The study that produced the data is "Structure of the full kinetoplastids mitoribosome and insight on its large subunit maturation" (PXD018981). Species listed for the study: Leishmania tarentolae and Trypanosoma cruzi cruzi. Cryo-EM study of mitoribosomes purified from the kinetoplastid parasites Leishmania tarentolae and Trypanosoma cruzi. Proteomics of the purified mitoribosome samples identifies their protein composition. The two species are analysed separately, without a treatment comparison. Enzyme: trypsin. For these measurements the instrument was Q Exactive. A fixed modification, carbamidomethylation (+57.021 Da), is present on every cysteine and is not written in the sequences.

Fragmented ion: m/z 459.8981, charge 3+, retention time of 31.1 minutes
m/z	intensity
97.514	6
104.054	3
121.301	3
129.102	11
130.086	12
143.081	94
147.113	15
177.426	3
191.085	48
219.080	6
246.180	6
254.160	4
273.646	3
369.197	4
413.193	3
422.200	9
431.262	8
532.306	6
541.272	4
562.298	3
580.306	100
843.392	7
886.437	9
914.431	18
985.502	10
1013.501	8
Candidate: SMPRAESSTGGAVK
Certainty: 90%
Elemental formula: C55H96N18O21S
Monoisotopic mass: 1376.6718 Da
Mass error: +0.5 ppm
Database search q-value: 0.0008
Protein: Uncharacterized protein (ECC02_004773, A0A7J6Y819)
Location: 628-641
Taxon: Trypanosoma cruzi
Neutral mass: 1376.672 Da
Residues the ladder does not order: S1-M2, P3-S8, G10-A12
Marked peaks: 147.113 [y1], 246.180 [y2], 431.262 [y5], 532.306 [y6], 580.306 [y12(2+)], 219.080 [b2], 129.102 [y1-H2O], 130.086 [y1-NH3], 191.085 [a2], 254.160 [internal PR], 541.272 [internal PRAES], 104.054 [immonium M]